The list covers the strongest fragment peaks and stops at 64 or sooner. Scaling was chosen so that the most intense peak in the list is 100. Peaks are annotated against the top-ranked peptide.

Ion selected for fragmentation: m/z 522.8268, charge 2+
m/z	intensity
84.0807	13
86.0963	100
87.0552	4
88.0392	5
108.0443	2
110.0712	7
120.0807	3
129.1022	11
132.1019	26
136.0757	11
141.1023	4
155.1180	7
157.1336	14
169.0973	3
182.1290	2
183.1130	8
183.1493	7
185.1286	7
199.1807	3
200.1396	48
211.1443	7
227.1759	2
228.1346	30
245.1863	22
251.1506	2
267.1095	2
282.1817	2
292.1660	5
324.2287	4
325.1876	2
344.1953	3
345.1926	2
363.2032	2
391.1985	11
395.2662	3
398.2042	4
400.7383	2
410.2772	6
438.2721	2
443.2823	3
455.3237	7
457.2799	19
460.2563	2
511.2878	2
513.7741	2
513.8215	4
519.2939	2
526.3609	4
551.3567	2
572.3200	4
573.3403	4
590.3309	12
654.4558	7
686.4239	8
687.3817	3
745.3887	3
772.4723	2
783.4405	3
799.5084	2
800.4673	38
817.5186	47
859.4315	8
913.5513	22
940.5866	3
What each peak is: K-NH3 immonium = 84.0807, L/I immonium = 86.0963, a(1) = 87.0552, y(1) = 132.1019, Y immonium = 136.0757, int AP-CO = 141.1023, int AP = 169.0973, int PI-CO = 183.1493, a(2) = 200.1396, int PI = 211.1443, y(2)-H2O = 227.1759, b(2) = 228.1346, y(2) = 245.1863, int API = 282.1817, int YK = 292.1660, int PIL = 324.2287, b(6)++ = 344.1953, a(3) = 363.2032, b(3) = 391.1985, int APIL = 395.2662, b(7)++ = 400.7383, int KAPI = 410.2772, y(4) = 455.3237, b(8)++ = 457.2799, int YKAP = 460.2563, p-H2O++ = 513.8215, b(4) = 519.2939, y(5) = 526.3609, b(5)-H2O = 572.3200, b(5) = 590.3309, y(6) = 654.4558, b(6) = 687.3817, a(7) = 772.4723, b(7)-NH3 = 783.4405, b(7) = 800.4673, y(7) = 817.5186, b(8) = 913.5513
Proposed sequence: NLYKAPILL (99%)
Modifications: none
Elemental formula: C51H85N11O12
Calculated monoisotopic mass: 1043.6379 Da
Precursor error: +1.1 ppm
Protein's organism: Homo sapiens

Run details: Sample source (organism): Homo sapiens. Recorded for this sample: run type: fraction series; strain: SK-N-MC expressing HLA-A*02:01; material: cells; health: Ewing sarcoma; treatment: interferon gamma; dose: 100 IU/mL; time: 24 h; extract: HLA class I peptides (bb7.2 immunoprecipitation); fraction: 9. Prep note: protease digestion skipped. For these measurements the instrument was Orbitrap Fusion and fragmentation was done by HCD.